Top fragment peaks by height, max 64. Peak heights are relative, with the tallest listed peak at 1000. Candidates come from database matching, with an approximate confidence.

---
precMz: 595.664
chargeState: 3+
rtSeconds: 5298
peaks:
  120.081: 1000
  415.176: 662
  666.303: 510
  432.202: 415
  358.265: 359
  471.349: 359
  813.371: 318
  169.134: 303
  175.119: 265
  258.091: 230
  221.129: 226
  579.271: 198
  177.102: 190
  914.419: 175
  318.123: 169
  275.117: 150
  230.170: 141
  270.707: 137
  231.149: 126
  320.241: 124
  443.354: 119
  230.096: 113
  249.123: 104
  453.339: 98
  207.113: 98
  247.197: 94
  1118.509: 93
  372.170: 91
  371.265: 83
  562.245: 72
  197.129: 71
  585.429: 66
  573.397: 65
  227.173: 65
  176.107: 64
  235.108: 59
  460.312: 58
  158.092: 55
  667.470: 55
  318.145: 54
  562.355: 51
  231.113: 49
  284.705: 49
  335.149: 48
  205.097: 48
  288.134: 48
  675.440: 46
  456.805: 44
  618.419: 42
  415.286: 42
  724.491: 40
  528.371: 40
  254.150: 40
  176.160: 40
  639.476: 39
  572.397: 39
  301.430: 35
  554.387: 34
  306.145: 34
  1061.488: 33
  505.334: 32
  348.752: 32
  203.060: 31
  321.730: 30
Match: [+229.1629]-KLPVGFTFSFPC[+57.0215]R
Reliability: good, 90%
Also possible: K[+229.1629]LPVGFTFSFPC[+57.0215]R - speculative, 10%
Formula: C82[13C]4H130N19[15N]O19S
Monoisotopic mass: 1783.9646 Da
Explained intensity: 81%
Backbone bonds with an ion: 12 of 12
Protein match: Hexokinase-1 (Hk1, P17710)
Observed mass: 1783.970 Da
Peak assignments, assuming the first: {"120.081": "imm(F)", "158.092": "y1-NH3+", "169.134": "internal PV-CO", "175.119": "y1+", "177.102": "internal GF-CO", "197.129": "internal PV", "205.097": "internal GF", "207.113": "internal FS-CO", "221.129": "internal FT-CO", "227.173": "b2-H2O++", "230.096": "internal PC[+57.0215]-CO", "230.170": "tag ion", "231.113": "internal FT-H2O", "235.108": "internal FS", "249.123": "internal FT", "254.150": "internal PVG", "258.091": "internal PC[+57.0215]", "284.705": "b3++", "288.134": "internal GFT-H2O", "306.145": "internal GFT", "318.123": "y2-NH3+", "335.149": "y2+", "358.265": "b1+", "415.176": "y3-NH3+", "432.202": "y3+", "443.354": "a2+", "453.339": "b2-H2O+", "471.349": "b2+", "562.245": "y4-NH3+", "579.271": "y4+", "639.476": "a4+", "666.303": "y5+", "667.470": "b4+", "724.491": "b5+", "813.371": "y6+", "914.419": "y7+", "1061.488": "y8+", "1118.509": "y9+"}

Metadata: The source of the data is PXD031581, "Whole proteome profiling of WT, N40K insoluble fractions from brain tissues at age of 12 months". Taxon: Mus musculus. Protein digestion was performed with trypsin. Acquired on Q Exactive HF with HCD.